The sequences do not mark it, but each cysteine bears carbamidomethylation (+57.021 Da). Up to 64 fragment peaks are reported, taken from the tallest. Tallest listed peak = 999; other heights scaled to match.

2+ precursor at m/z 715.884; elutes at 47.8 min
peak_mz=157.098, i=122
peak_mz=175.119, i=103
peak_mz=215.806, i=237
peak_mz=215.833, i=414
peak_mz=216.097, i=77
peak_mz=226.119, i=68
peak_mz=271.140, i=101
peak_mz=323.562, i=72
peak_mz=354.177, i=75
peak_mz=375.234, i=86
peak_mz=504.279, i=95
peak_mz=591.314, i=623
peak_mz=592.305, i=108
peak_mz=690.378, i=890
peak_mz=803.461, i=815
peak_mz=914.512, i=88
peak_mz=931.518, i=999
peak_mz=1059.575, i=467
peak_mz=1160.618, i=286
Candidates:
1. VGNTQQIVSEVTR: 99%
Theoretical neutral mass: 1429.7525 Da; Source protein: Polysaccharide deacetylase (IGS65_004880, A0AAX1K139); Protein positions: 180-192; Organism: Streptococcus mutans; Residues the ladder does not order: V1-G2, V11-T12
Annotated peaks:
mz,ion
175.119,y1
375.234,y3
504.279,y4
591.314,y5
690.378,y6
803.461,y7
931.518,y8
1059.575,y9
1160.618,y10
157.098,b2
271.140,b3
354.177,b4-H2O
216.097,internal NT

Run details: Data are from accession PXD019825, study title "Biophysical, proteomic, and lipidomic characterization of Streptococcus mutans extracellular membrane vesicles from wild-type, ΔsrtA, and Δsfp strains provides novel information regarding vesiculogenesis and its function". Sample from Streptococcus mutans serotype C. Sample details: material: cytoplasmic membrane; medium: Terleckyj defined medium; genotype: srtA deletion. Protease for the digest: trypsin. Instrument | Q Exactive HF.